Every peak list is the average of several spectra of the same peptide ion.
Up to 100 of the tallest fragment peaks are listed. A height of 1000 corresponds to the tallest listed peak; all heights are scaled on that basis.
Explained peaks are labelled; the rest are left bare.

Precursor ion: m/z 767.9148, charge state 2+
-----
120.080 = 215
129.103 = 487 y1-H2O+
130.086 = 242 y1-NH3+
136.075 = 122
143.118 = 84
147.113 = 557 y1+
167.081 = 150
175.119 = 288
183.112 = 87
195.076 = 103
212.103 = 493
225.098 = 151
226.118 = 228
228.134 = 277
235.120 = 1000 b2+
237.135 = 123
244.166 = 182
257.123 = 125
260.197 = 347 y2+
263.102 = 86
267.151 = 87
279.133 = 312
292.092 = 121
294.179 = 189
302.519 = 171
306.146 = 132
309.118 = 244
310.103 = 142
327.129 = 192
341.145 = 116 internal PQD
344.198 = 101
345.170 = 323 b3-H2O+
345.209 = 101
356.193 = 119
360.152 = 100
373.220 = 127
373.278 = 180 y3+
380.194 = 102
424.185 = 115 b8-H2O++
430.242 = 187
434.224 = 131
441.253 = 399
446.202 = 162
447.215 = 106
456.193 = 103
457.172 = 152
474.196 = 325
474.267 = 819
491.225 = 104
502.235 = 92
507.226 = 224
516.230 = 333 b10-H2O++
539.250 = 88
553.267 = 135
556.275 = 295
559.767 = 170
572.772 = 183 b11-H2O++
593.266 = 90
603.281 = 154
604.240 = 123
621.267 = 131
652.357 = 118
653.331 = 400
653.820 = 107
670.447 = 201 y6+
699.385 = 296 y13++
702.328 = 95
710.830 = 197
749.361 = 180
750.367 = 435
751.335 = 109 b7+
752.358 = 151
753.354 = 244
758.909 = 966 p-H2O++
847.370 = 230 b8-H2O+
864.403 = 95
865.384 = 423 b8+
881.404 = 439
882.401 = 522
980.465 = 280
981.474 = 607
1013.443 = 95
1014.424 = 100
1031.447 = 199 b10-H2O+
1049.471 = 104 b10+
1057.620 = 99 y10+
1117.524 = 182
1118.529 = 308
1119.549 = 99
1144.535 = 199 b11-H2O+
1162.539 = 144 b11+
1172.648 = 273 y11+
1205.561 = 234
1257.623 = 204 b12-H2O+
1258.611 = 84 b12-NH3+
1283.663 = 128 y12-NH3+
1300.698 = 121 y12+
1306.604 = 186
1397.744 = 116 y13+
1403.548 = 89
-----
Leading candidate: HPQDATTNPSLLLK
Certainty: secure
Formula: C67H111N19O22
Monoisotopic mass: 1533.8151 Da
Intensity explained: 36%
Bonds covered: 10 of 13
Species: Escherichia coli

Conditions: This sample is of Escherichia coli origin. The fragmentation method was HCD.